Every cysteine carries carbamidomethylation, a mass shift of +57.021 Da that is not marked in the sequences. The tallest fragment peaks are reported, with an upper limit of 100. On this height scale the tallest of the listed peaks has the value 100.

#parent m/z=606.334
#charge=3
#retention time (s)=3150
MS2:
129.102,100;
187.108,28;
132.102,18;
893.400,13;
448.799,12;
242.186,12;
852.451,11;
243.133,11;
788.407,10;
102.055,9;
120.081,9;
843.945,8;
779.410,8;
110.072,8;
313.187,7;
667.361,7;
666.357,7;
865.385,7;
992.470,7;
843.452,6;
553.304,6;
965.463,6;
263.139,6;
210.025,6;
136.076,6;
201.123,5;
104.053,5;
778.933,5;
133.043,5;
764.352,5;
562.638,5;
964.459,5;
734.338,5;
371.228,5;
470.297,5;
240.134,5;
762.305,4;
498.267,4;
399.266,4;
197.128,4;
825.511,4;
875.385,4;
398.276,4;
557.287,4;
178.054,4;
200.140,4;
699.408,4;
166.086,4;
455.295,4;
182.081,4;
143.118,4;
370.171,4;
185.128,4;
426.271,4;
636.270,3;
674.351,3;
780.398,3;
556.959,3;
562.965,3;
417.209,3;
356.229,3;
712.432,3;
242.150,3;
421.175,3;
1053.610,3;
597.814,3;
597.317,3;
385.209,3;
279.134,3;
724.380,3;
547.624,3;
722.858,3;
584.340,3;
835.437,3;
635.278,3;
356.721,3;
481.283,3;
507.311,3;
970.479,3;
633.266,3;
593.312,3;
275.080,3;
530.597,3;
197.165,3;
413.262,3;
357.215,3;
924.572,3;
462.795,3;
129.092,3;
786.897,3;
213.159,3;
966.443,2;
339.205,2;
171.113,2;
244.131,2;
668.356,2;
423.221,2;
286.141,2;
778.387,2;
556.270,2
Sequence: LKEVKNLVEKTNCEL
Posterior probability: 99%
Modifications: only the fixed ones
Formula: C78H137N21O26S
Monoisotopic mass: 1815.9764 Da
Matched intensity: 31%
Backbone bonds with an ion: 12 of 14
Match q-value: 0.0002
Taxon: Homo sapiens
Order not shown by the fragments: K5-N6, T11-N12
What each peak is:
imm. E: 102.055
y1+: 132.102
imm. C(cam): 133.043
b2+: 242.186
y2-H2O+: 243.133
KEV-H2O internal: 339.205
KNL internal: 356.229
b6++: 356.721
KEV internal: 357.215
b3+: 371.228
b7++: 413.262
y3+: 421.175
VKNL internal: 455.295
b8++: 462.795
b4+: 470.297
y5+: 636.270
y11++: 674.351
b6+: 712.432
y6+: 764.352
b13++: 778.933
y13-H2O++: 779.410
y13++: 788.407
b7+: 825.511
b14++: 843.452
y14-NH3++: 843.945
y14++: 852.451
y7-H2O+: 875.385
y7+: 893.400
y8+: 992.470

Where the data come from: Source organism: Homo sapiens. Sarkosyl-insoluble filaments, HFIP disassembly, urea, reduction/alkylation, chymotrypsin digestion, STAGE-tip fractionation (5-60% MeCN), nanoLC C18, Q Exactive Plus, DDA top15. Sample conditions: material: prefrontal cortex, sarkosyl-insoluble filament extract; clinical group: FTLD-TDP type C; extract: sarkosyl-insoluble, chymotrypsin digest; fraction: 3. The proteins underwent chymotrypsin digestion. How were the spectra acquired? On Q Exactive Plus, using HCD.